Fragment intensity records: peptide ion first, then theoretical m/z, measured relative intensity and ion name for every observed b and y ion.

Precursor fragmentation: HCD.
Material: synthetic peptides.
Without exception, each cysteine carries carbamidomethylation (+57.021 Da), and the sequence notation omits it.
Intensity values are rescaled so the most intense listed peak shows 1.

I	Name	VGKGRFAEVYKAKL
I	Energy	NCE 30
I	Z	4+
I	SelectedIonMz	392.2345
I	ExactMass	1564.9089
     Ion m/z    Abundance   Annotation
--------------------------------------
     132.102         0.12           y1
     157.097         0.06           b2
     230.168         0.02        y4^2+
     260.197         0.19           y2
     311.700         0.08        y5^2+
     331.234         0.21           y3
     358.714         0.03        b7^2+
     361.234         0.08        y6^2+
     423.235         0.32        b8^2+
     427.915         0.06       y11^3+
     459.329         0.24           y4
     470.614         0.12       y12^3+
     472.769         0.10        b9^2+
     478.945         0.04       b13^3+
     489.621         1.00       y13^3+
     612.859         0.03       y10^2+
     618.348         0.04       b11^2+
     622.392         0.27           y5
     641.369         0.50       y11^2+
     653.867         0.02       b12^2+
     721.461         0.07           y6
     845.463         0.22           b8
     850.503         0.02           y7
     944.531         0.03           b9
END

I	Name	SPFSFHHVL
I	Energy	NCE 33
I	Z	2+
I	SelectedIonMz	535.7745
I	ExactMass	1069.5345
     Ion m/z    Abundance   Annotation
--------------------------------------
     132.102         0.41           y1
     185.092         1.00           b2
     231.170         0.23           y2
     332.160         0.32           b3
     368.229         0.85           y3
     370.198         0.07        y6^2+
     419.193         0.11           b4
     420.693         0.58        b7^2+
     443.732         0.21        y7^2+
     492.259         0.81        y8^2+
     505.288         0.38           y4
     566.261         0.04           b5
     652.357         0.19           y5
     703.320         0.30           b6
     739.389         0.69           y6
     840.379         0.24           b7
     886.457         0.63           y7
     939.447         0.02           b8
     983.510         0.03           y8
END

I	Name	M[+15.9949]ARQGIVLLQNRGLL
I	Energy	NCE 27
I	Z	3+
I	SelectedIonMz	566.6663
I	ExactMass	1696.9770
     Ion m/z    Abundance   Annotation
--------------------------------------
     132.102         0.44           y1
     245.186         0.05           y2
     280.634         0.04        b5^2+
     337.176         0.27        b6^2+
     350.709         0.07        y6^2+
     386.710         0.51        b7^2+
     407.251         0.20        y7^2+
     443.252         0.38        b8^2+
     458.309         0.09           y4
     463.793         0.09        y8^2+
     499.794         0.07        b9^2+
     560.261         0.11           b5
     572.352         0.51           y5
     673.345         0.62           b6
     698.896         0.05       b12^2+
     700.410         0.64           y6
     727.406         0.38       b13^2+
     772.413         1.00           b7
     783.948         0.62       b14^2+
     813.494         0.78           y7
     885.497         0.51           b8
     926.578         0.33           y8
     998.582         0.05           b9
    1025.647         0.09           y9
END

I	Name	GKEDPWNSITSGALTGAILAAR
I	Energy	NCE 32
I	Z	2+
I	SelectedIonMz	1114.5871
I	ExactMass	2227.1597
     Ion m/z    Abundance   Annotation
--------------------------------------
     175.119         0.07           y1
     186.124         0.16           b2
     246.156         0.04           y2
     315.166         0.06           b3
     317.193         0.05           y3
     430.193         0.46           b4
     430.277         0.07           y4
     543.361         0.06           y5
     671.420         0.21           y7
     713.325         0.14           b6
     772.468         0.19           y8
     827.368         0.16           b7
     885.552         0.17           y9
     899.994         0.38       y18^2+
     914.400         0.05           b8
     956.589         0.13          y10
    1013.610         0.39          y11
    1027.484         0.14           b9
    1100.642         0.40          y12
    1128.532         0.07          b10
    1201.690         1.00          y13
    1215.564         0.06          b11
    1314.774         0.37          y14
    1401.806         0.46          y15
    1515.849         0.34          y16
    1798.981         0.33          y18
END

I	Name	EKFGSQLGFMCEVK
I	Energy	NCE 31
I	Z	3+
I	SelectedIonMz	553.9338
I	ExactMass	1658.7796
     Ion m/z    Abundance   Annotation
--------------------------------------
     147.113         0.15           y1
     246.181         0.15           y2
     258.145         0.05           b2
     333.651         0.09        y5^2+
     339.166         0.03        b6^2+
     375.224         0.07           y3
     405.213         0.04           b3
     407.185         0.08        y6^2+
     435.696         0.02        y7^2+
     462.235         0.03           b4
     535.254         0.47           y4
     643.289         0.03       b11^2+
     666.295         0.63           y5
     677.325         0.24           b6
     765.876         0.02       y13^2+
     790.409         0.02           b7
     813.363         0.36           y6
     847.431         0.05           b8
     870.385         1.00           y7
     983.469         0.15           y8
     994.499         0.02           b9
END

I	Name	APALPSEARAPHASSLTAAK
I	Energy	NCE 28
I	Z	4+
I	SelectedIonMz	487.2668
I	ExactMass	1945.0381
     Ion m/z    Abundance   Annotation
--------------------------------------
     147.113         0.05           y1
     169.097         0.21           b2
     218.150         0.02           y2
     240.134         0.06           b3
     289.187         0.01           y3
     353.218         0.03           b4
     390.235         0.03           y4
     400.216         0.04       b12^3+
     427.574         0.07       y13^3+
     447.246         0.01        b9^2+
     503.319         0.02           y5
     531.950         1.00       y16^3+
     569.644         0.15       y17^3+
     590.351         0.05           y6
     593.323         0.10       y18^3+
     625.674         0.06       y19^3+
     640.857         0.03       y13^2+
     677.383         0.10           y7
     705.378         0.04       y14^2+
     748.420         0.09           y8
     748.894         0.12       y15^2+
     797.421         0.40       y16^2+
     853.963         0.02       y17^2+
     889.481         0.01       y18^2+
END

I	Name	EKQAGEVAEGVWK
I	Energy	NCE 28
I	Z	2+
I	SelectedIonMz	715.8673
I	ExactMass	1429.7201
     Ion m/z    Abundance   Annotation
--------------------------------------
     147.113         0.20           y1
     258.145         0.26           b2
     333.192         0.59           y2
     386.203         0.55           b3
     432.261         0.05           y3
     457.241         0.20           b4
     489.282         0.33           y4
     514.262         0.03           b5
     587.299         0.10       y11^2+
     618.325         0.20           y5
     642.815         0.05       b12^2+
     643.305         0.09           b6
     651.346         0.33       y12^2+
     689.362         0.49           y6
     742.373         0.10           b7
     788.430         0.37           y7
     813.410         0.07           b8
     917.473         0.18           y8
     942.453         0.06           b9
     974.494         0.93           y9
     999.474         0.05          b10
    1045.531         1.00          y10
    1098.543         0.17          b11
    1173.590         0.70          y11
    1284.622         0.07          b12
END

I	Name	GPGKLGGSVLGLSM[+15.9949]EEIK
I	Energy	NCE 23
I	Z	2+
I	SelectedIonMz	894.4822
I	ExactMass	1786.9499
     Ion m/z    Abundance   Annotation
--------------------------------------
     147.113         0.11           y1
     155.081         0.05           b2
     260.197         0.42           y2
     340.198         0.79           b4
     389.239         0.11           y3
     453.282         1.00           b5
     510.303         0.32           b6
     654.357         0.26           b8
     752.349         0.42           y6
     753.425         0.47           b9
     764.887         0.11       b16^2+
     788.934         0.11       y15^2+
     817.445         0.58       y16^2+
     821.429         0.53       b17^2+
     865.971         0.16       y17^2+
     866.509         0.89          b10
     922.455         0.79           y8
    1035.539         0.47           y9
    1036.615         0.37          b12
    1134.608         0.16          y10
    1221.640         0.16          y11
    1278.661         0.16          y12
    1335.682         0.63          y13
    1448.766         0.42          y14
END

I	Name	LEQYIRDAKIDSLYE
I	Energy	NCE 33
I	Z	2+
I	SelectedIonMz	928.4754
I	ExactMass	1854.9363
     Ion m/z    Abundance   Annotation
--------------------------------------
     148.060         0.15           y1
     243.134         0.65           b2
     311.124         1.00           y2
     371.193         0.53           b3
     534.256         0.21           b4
     615.846         0.29       b10^2+
     673.359         0.56       b11^2+
     716.875         0.35       b12^2+
     743.383         0.12       y12^2+
     773.417         0.26       b13^2+
     803.441         0.18           b6
     854.949         0.15       b14^2+
     918.468         0.56           b7
     989.505         0.74           b8
    1117.600         0.82           b9
    1230.684         0.29          b10
    1345.711         0.65          b11
    1432.743         0.24          b12
    1545.827         0.12          b13
END

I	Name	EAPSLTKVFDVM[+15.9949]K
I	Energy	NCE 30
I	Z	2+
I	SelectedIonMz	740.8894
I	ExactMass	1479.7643
     Ion m/z    Abundance   Annotation
--------------------------------------
     147.113         0.08           y1
     201.087         0.06           b2
     294.148         0.14           y2
     298.140         0.01           b3
     385.172         0.02           b4
     393.217         0.15           y3
     498.256         0.02           b5
     508.244         0.04           y4
     548.807         0.03        y9^2+
     592.323         0.03       y10^2+
     599.304         0.02           b6
     640.850         1.00       y11^2+
     655.312         0.10           y5
     676.368         0.12       y12^2+
     754.380         0.10           y6
     826.467         0.03           b8
     882.475         0.10           y7
     973.535         0.02           b9
     983.523         0.14           y8
    1088.562         0.08          b10
    1096.607         0.04           y9
    1183.639         0.05          y10
    1187.631         0.03          b11
    1280.692         0.08          y11
END

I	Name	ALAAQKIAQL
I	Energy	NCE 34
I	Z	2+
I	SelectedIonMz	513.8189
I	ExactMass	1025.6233
     Ion m/z    Abundance   Annotation
--------------------------------------
     132.102         0.13           y1
     185.128         1.00           b2
     256.166         0.35           b3
     260.160         0.06           y2
     327.203         0.06           b4
     331.198         0.03           y3
     386.240         0.01        y7^2+
     444.282         0.01           y4
     455.261         0.04           b5
     572.377         0.12           y5
     583.356         0.18           b6
     696.440         0.06           b7
     700.435         0.08           y6
     767.477         0.05           b8
     771.472         0.11           y7
     842.509         0.17           y8
     895.536         0.01           b9
END

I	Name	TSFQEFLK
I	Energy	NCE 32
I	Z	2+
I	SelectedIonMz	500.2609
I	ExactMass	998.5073
     Ion m/z    Abundance   Annotation
--------------------------------------
     147.113         0.53           y1
     189.087         0.62           b2
     260.197         0.35           y2
     332.687         0.02        y5^2+
     336.155         0.02           b3
     406.221         0.18        y6^2+
     407.265         0.44           y3
     449.737         0.02        y7^2+
     464.214         0.03           b4
     536.308         0.57           y4
     593.257         0.03           b5
     664.366         0.60           y5
     811.435         1.00           y6
     898.467         0.40           y7
END